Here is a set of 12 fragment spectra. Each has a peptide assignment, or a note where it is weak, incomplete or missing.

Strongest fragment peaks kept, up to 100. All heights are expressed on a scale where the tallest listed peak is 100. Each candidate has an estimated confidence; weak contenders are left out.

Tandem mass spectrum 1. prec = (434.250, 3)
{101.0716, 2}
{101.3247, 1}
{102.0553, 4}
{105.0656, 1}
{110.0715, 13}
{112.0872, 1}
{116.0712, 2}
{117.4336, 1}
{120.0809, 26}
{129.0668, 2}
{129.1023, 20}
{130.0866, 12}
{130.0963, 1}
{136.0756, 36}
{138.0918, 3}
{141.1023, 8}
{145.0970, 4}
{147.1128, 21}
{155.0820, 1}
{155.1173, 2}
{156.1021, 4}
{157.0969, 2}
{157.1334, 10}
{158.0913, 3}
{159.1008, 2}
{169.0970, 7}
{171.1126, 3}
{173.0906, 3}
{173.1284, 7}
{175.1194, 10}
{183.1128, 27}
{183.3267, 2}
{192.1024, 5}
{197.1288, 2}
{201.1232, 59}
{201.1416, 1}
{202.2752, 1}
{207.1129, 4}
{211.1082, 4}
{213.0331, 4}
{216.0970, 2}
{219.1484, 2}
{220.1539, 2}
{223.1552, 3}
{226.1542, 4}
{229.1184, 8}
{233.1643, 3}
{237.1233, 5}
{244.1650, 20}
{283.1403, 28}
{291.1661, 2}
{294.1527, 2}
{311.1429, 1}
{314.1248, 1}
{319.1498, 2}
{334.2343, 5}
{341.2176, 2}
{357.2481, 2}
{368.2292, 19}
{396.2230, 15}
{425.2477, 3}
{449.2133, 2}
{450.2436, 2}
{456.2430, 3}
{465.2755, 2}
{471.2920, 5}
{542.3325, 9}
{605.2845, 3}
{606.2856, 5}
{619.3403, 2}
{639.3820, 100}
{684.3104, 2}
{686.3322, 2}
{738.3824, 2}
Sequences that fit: no confident match

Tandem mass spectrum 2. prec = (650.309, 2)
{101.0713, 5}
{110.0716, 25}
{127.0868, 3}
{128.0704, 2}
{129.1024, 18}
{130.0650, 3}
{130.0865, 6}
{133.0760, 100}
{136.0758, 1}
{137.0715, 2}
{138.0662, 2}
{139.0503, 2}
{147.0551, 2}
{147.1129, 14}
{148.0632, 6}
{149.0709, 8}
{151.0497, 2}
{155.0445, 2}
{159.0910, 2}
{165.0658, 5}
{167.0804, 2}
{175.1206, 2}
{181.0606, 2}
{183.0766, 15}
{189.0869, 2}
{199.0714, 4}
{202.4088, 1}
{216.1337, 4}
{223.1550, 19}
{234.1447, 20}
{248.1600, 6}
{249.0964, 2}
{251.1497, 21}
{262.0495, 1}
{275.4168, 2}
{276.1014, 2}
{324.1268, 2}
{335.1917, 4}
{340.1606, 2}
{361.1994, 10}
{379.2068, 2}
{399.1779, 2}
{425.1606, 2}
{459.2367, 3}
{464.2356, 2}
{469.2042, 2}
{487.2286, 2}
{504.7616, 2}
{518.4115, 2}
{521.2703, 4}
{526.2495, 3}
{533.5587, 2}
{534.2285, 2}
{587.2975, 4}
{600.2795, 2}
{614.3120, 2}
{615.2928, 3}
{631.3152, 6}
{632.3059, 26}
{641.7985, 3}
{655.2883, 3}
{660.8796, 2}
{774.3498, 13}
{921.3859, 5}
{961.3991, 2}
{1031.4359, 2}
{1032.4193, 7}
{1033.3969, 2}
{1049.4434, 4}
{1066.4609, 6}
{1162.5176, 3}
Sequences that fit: no peptide assigned

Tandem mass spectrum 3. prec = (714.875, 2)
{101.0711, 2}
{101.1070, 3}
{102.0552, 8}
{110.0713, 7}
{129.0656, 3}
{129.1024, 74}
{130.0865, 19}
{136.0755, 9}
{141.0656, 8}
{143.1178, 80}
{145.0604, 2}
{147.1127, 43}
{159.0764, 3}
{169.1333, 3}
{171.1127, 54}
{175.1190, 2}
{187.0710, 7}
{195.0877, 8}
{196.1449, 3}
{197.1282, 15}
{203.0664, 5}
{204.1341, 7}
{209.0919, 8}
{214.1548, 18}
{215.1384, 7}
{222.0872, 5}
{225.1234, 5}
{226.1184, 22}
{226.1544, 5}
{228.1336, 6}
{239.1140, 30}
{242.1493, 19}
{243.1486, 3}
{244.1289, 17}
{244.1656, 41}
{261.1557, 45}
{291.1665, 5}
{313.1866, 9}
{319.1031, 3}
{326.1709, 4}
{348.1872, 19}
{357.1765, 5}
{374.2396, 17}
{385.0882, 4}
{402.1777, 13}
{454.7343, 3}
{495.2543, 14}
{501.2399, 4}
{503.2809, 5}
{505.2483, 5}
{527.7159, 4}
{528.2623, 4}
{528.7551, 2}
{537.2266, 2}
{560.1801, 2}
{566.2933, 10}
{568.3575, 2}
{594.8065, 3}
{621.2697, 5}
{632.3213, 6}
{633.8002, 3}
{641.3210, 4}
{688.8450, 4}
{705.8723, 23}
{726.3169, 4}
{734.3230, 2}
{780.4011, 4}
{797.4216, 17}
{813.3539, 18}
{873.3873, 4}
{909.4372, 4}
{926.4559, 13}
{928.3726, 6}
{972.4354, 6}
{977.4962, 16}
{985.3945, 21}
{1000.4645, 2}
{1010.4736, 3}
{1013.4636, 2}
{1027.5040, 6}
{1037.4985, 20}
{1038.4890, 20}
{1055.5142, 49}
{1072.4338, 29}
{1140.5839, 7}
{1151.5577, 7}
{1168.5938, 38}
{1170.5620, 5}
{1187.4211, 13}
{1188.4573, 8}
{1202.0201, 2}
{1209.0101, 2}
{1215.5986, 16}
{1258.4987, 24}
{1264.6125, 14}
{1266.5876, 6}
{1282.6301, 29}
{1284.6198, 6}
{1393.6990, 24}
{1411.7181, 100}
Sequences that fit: unidentified

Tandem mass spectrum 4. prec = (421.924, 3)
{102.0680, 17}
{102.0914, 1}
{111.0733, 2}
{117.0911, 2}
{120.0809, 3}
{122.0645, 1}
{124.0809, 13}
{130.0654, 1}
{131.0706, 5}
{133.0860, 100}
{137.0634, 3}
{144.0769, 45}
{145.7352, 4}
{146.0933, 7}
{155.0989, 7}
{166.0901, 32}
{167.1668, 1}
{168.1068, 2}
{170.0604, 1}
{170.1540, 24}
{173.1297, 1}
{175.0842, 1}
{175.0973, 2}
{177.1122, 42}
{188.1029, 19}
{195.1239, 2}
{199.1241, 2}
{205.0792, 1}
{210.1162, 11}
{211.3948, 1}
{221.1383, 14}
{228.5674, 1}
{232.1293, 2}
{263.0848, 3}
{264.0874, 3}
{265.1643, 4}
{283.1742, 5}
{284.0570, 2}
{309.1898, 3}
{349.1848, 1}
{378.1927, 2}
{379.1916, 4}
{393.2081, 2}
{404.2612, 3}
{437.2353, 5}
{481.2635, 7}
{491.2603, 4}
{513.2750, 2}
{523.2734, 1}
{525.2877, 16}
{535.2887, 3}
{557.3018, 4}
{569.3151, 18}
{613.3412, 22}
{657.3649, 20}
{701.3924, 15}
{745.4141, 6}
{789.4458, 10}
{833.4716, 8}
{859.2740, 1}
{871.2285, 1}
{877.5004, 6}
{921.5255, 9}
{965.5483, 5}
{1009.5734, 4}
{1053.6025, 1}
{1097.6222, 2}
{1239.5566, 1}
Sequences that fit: none found

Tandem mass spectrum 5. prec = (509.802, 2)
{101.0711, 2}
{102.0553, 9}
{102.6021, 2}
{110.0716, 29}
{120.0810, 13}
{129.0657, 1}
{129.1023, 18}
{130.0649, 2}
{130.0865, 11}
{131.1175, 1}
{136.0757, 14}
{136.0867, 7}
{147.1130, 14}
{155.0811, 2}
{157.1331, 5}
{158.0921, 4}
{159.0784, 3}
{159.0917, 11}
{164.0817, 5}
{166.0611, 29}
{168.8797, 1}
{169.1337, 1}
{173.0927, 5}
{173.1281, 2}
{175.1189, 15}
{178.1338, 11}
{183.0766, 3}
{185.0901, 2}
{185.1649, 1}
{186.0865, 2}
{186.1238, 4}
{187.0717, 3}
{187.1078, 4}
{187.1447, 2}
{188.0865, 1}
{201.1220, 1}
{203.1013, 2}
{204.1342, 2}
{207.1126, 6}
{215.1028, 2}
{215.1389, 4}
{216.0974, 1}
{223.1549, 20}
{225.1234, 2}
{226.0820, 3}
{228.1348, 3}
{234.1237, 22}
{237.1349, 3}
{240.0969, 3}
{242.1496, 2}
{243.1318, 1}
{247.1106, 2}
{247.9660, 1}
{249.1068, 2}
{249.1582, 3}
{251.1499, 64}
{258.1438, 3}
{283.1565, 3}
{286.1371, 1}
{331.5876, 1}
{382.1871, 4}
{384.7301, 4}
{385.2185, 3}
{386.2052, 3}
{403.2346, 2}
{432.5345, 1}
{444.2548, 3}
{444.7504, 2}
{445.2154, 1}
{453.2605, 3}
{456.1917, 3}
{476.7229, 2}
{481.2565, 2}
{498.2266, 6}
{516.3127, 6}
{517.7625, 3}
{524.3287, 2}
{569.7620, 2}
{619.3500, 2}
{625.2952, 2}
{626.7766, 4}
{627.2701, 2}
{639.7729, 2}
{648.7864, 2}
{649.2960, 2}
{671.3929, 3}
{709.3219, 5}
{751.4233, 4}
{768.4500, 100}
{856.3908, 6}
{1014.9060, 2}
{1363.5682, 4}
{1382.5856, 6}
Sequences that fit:
* LHPFHVIR (moderate, 75%)
Peaks accounted for:
| m/z | ion |
|---|---|
| 768.45 | y(6) |
| 251.15 | b(2) |
| 110.07 | imm H |
| 223.15 | a(2) |
| 175.12 | y(1) |
| 120.08 | imm F |
| 384.73 | y(6)²⁺ |
| 382.19 | internal-HPF |
| 751.42 | y(6)-NH3 |
| 158.09 | y(1)-NH3 |
| 453.26 | y(7)²⁺ |
| 671.39 | y(5) |
| 237.13 | internal-HV |
| 524.33 | y(4) |
| 481.26 | internal-PFHV |
| 444.75 | y(7)-NH3²⁺ |

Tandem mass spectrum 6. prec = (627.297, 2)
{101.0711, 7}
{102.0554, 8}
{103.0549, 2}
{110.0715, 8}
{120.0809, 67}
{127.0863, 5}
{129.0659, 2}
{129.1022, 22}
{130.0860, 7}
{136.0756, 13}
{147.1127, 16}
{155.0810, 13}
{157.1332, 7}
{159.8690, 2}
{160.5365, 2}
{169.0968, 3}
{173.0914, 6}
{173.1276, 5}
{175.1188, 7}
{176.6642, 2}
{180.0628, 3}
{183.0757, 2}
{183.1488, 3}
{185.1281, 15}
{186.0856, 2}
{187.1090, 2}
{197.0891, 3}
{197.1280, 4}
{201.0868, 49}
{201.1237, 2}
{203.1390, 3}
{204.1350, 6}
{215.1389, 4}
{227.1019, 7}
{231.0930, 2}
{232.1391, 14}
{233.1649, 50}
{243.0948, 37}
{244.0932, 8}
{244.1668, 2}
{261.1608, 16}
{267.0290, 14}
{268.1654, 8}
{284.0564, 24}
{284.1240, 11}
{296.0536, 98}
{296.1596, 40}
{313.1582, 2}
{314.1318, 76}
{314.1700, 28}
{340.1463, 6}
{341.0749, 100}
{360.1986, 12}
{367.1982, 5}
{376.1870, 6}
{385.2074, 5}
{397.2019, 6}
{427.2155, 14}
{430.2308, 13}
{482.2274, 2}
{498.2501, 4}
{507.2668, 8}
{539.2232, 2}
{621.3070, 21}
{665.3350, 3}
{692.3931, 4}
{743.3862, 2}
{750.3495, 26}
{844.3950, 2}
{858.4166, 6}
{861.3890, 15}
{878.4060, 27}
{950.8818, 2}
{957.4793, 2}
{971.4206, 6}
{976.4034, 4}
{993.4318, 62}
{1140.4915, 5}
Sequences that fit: no peptide assigned

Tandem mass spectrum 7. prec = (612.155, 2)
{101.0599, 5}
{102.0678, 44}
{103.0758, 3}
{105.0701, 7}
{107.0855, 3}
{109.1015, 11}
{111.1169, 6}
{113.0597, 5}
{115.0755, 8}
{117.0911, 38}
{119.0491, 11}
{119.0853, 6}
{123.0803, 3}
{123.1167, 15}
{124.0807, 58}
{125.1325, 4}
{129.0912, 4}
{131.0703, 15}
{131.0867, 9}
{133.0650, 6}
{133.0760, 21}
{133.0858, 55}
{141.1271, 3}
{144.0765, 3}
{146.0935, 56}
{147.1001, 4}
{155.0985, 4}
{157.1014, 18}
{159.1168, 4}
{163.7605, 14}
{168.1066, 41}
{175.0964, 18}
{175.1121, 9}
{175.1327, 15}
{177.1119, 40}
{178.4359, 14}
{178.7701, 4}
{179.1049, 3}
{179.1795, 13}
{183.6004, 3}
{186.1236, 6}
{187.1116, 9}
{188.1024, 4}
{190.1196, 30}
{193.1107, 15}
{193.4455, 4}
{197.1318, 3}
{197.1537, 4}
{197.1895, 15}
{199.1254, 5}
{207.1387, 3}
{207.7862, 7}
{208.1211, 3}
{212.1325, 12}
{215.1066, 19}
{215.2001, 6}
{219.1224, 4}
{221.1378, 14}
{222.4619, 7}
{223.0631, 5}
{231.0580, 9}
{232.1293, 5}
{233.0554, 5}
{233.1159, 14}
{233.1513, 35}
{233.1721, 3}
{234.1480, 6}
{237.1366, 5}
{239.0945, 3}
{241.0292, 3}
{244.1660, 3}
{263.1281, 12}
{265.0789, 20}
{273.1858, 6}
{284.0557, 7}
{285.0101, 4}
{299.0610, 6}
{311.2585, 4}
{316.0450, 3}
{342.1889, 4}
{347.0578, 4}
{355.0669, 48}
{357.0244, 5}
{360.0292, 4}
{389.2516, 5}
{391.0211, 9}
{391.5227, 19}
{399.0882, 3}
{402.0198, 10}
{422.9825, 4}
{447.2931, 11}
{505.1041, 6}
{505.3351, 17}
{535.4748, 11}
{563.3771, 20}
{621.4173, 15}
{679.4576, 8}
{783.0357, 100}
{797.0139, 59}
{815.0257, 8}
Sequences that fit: no confident match

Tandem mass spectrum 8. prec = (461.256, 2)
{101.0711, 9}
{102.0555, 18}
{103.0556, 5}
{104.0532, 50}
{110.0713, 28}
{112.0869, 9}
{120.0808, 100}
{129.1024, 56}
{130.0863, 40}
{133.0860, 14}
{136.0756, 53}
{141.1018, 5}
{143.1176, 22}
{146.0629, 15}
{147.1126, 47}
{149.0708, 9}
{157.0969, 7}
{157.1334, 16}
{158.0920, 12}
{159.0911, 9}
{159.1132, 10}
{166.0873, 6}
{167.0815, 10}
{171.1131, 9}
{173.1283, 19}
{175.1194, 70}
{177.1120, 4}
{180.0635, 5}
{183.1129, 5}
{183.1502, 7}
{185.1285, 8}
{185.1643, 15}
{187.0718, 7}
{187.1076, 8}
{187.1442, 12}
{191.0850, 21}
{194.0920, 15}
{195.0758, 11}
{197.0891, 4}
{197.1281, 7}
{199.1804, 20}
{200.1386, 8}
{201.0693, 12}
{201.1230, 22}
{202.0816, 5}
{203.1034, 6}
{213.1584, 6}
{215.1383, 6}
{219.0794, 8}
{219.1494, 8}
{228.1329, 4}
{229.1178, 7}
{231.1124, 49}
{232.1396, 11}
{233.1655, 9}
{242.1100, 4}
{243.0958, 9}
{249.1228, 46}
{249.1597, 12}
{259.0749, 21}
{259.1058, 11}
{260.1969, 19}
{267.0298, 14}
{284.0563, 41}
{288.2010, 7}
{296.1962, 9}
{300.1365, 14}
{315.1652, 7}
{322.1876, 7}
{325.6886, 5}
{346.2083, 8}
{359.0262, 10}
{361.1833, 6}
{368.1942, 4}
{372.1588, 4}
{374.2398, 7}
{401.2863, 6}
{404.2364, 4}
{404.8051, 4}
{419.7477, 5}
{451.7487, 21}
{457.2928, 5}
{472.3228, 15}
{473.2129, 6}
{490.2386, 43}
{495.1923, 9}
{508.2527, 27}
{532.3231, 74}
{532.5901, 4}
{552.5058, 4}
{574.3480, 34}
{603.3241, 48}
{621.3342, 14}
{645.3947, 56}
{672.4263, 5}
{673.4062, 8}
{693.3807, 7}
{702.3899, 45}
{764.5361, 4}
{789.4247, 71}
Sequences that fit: none found

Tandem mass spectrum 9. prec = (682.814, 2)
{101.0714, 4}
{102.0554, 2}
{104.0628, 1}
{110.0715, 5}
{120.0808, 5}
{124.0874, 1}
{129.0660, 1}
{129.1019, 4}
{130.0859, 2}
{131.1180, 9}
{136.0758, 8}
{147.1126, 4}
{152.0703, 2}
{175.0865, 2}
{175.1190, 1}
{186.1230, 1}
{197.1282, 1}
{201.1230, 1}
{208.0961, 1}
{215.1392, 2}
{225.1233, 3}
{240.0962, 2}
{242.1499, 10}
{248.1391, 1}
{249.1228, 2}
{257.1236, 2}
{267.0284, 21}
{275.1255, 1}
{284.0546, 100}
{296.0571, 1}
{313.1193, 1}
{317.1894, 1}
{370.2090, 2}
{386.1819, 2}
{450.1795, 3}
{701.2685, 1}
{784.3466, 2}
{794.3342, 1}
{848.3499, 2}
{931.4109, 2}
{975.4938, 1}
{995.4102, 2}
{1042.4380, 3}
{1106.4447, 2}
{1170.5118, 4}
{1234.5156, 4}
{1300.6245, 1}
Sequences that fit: unidentified

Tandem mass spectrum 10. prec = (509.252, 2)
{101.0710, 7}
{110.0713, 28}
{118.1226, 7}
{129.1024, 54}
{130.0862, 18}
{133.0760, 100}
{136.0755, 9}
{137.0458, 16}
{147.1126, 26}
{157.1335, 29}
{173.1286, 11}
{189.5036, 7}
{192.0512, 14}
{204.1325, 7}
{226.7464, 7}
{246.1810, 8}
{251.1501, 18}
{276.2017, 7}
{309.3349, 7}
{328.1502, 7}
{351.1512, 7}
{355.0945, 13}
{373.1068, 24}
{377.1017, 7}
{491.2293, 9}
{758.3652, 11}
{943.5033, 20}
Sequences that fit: unknown

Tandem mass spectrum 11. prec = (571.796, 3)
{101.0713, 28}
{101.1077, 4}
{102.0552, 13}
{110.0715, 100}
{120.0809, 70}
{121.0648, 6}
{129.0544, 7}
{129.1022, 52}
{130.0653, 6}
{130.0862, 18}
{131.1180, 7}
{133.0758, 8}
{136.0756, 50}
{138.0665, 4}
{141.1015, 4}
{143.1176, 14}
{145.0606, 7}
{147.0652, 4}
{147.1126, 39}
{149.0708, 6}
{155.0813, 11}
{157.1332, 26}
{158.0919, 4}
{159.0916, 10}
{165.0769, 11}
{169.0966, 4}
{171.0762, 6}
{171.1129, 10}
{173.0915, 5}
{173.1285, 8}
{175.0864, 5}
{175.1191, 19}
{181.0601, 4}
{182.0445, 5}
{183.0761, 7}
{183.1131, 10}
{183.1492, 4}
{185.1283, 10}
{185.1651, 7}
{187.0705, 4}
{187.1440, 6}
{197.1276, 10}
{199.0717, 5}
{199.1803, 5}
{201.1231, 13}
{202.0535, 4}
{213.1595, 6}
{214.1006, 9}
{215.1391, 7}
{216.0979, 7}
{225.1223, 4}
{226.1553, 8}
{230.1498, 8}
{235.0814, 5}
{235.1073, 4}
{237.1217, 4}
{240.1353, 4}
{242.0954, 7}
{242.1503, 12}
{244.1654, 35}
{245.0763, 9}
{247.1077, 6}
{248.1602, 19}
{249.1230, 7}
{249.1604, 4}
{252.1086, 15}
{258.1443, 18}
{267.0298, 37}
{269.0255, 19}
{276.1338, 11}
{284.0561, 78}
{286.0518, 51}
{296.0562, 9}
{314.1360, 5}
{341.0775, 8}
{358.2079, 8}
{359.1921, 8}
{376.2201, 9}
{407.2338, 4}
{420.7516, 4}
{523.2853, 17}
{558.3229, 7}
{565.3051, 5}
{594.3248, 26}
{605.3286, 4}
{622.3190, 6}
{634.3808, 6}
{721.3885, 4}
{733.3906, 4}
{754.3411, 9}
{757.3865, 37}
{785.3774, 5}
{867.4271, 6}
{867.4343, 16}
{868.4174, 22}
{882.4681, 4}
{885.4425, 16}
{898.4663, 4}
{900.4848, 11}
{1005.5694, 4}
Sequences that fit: no peptide assigned

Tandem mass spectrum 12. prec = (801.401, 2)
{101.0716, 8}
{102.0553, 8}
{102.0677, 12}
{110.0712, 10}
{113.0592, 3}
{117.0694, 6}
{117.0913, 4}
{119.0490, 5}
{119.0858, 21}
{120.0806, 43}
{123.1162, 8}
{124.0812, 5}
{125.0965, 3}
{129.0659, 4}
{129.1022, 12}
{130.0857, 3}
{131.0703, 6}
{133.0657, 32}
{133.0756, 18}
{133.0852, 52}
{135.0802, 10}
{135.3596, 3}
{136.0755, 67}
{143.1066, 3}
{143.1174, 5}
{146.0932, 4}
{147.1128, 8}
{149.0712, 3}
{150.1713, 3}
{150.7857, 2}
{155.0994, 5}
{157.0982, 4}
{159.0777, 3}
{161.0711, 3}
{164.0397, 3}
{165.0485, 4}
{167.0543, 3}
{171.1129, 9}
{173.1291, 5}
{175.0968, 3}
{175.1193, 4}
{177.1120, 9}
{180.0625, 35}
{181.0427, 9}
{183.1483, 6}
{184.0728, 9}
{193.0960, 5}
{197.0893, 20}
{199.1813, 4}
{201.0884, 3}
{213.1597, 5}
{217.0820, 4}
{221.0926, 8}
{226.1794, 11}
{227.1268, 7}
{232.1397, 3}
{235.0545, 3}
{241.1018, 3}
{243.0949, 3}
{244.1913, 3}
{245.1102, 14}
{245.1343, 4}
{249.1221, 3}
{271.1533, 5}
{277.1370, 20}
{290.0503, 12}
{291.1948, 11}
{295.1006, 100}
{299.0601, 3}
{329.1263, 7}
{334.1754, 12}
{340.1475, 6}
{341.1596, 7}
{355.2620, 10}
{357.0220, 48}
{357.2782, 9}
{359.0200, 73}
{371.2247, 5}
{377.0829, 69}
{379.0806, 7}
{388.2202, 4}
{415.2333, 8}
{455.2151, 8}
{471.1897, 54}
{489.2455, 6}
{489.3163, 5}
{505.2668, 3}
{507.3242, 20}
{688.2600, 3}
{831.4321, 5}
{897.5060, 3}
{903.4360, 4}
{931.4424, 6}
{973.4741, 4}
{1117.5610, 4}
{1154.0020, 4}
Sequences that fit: no confident match

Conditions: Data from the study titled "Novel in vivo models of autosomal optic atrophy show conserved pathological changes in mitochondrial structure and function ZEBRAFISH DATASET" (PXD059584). Organism: Danio rerio. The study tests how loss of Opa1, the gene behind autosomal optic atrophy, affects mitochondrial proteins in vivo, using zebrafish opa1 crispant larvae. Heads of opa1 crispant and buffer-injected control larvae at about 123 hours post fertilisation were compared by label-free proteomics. Protein digestion was performed with trypsin. The mass spectrometer was Q Exactive. These are deconvoluted peaks, so an ion of higher charge, the precursor included, can appear at its 1+ m/z.